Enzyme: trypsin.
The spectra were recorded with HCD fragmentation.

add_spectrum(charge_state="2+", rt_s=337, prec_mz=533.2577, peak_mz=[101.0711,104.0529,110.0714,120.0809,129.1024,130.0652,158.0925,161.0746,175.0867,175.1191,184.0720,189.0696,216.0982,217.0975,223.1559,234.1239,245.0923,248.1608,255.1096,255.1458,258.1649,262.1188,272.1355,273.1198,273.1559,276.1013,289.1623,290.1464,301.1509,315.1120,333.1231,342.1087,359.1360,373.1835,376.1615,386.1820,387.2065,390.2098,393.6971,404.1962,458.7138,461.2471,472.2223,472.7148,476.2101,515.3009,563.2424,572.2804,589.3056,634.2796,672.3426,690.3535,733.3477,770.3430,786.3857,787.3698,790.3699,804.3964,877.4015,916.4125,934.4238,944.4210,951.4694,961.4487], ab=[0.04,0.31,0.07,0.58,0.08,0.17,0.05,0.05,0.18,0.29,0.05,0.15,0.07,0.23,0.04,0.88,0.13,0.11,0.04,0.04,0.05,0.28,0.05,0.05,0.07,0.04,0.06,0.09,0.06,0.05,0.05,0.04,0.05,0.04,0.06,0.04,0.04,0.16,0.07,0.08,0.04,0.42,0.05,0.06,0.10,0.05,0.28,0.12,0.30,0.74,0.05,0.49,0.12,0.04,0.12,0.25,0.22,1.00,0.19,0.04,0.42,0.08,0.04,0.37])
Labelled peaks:
- 175.1191: y1 +R
- 289.1623: y2 +N
- 390.2098: y3 +T
- 461.2471: y4 +A
- 589.3056: y5 +Q
- 690.3535: y6 +T
- 804.3964: y7 +N
- 951.4694: y8 +F
- 262.1188: b2 +NF
- 376.1615: b3 +N
- 158.0925: y1-NH3
- 272.1355: y2-NH3
- 373.1835: y3-NH3
- 572.2804: y5-NH3
- 672.3426: y6-H2O
- 786.3857: y7-H2O
- 787.3698: y7-NH3
- 393.6971: y7-H2O++
- 245.0923: b2-NH3
- 359.1360: b3-NH3
- 234.1239: a2
- 216.0982: NT internal
- 301.1509: TQA internal
- 101.0711: Imm-Q
- 120.0809: Imm-F
Ranked matches:
#1 NFNTQATNR (firm, 99%)
PTMs: none; Calculated mass: 1064.4999 Da; Error: +0.9 ppm; Backbone bonds with an ion: 8 of 8; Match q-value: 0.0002; Neutral mass: 1064.501 Da; Specificity: one end was not made by the enzyme